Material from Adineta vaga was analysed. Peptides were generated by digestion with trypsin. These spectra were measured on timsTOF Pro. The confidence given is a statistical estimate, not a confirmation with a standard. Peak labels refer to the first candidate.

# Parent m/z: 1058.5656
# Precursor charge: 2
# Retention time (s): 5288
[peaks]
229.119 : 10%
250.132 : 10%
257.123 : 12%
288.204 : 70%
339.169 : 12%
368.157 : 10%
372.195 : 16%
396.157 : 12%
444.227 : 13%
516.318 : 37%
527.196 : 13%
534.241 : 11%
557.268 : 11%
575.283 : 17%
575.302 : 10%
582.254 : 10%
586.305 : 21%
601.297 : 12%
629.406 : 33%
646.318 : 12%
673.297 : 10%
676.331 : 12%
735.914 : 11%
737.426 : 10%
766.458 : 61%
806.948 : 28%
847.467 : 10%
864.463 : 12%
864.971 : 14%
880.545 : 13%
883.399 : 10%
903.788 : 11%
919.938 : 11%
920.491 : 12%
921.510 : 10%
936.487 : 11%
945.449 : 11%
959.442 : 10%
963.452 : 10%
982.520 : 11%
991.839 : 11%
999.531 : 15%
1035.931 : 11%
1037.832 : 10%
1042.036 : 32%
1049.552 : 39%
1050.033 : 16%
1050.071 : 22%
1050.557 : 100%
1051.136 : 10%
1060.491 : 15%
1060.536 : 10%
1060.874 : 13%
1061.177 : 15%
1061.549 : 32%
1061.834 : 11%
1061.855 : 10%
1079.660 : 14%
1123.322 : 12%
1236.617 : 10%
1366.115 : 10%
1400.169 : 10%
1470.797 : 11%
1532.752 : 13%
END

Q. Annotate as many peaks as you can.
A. {"y2 +IR": 288.204, "y4 +ID": 516.318, "y5 +I": 629.406, "y6 +H": 766.458, "y9 +SLI": 1079.660, "y12 +NYN": 1470.797, "y12++": 735.914, "y14++ +AA": 806.948, "y16++ +LN": 920.491, "b5": 575.283, "b6 +A": 646.318, "b3-H2O": 372.195, "b5-H2O": 557.268, "p-H2O++": 1049.552, "p-NH3++": 1050.033, "internal NAA": 257.123}

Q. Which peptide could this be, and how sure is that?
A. EFLNAANYNSLIHIIDIR
P(correct): 99%

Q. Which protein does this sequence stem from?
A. Centrosomal protein of 78 kDa (EDS130_LOCUS13235, A0A814EMS0, Adineta ricciae), residues 292 to 309; it is shared, with other genes numbering 5.

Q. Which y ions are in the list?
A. y2, y4, y5, y6, y9, y12, y14 and y16.

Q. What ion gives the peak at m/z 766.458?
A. The peak at m/z 766.458 is assigned to y6, which represents the last 6 residues (HIIDIR), charge 1+.

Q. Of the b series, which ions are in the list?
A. b5 and b6.